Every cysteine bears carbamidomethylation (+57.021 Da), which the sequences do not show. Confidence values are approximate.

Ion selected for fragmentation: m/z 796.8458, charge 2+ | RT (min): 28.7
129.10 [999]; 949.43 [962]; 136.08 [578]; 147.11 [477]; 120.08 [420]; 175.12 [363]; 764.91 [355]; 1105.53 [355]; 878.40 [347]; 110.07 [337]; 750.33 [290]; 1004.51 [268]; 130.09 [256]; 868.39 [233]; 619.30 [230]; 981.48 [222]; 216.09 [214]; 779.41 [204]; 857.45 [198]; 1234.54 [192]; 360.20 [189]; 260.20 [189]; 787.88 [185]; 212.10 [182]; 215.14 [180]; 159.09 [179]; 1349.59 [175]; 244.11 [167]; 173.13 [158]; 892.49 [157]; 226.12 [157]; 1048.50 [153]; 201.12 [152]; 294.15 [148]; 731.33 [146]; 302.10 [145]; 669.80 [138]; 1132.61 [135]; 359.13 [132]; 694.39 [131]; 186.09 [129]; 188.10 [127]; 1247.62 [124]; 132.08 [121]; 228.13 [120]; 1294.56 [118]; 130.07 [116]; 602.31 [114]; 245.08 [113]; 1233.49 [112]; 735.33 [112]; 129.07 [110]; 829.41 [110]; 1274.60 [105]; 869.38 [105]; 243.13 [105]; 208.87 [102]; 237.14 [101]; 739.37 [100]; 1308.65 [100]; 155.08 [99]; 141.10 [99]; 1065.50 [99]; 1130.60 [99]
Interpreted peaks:
175.12	y1
360.20	y3
619.30	y5
750.33	y6
878.40	y7
949.43	y8
1048.50	y9
1105.53	y10
1349.59	y12
244.11	b2
359.13	b3
1233.49	b11
228.13	GVA internal
302.10	DEG internal
159.09	immonium W
Proposed peptide: GWDEGVAQMCVGQR 90%
Mods: only the fixed ones | Chemical formula: C65H101N21O22S2 | Theoretical neutral mass: 1591.6871 Da | Error: -6.3 ppm | Intensity explained: 29% | Cleavages seen: 10 of 13 | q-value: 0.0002 | Residues whose order the peaks leave open: G1-W2, C10-V11, G12-Q13
Looks chimeric with: NTEDKFYYGDVLK [z=2] - y1 147.11, y2 260.20, b6 735.33, y7 857.45, y8 1004.51, y9 1132.61

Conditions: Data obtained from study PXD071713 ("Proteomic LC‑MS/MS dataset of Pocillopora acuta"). Derived from Pocillopora acuta. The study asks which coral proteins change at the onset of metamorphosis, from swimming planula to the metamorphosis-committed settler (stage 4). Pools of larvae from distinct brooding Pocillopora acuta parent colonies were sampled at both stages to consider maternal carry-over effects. Enzymatic digestion was performed using trypsin. The fragmentation method was HCD, and the measurements were made on Q Exactive HF.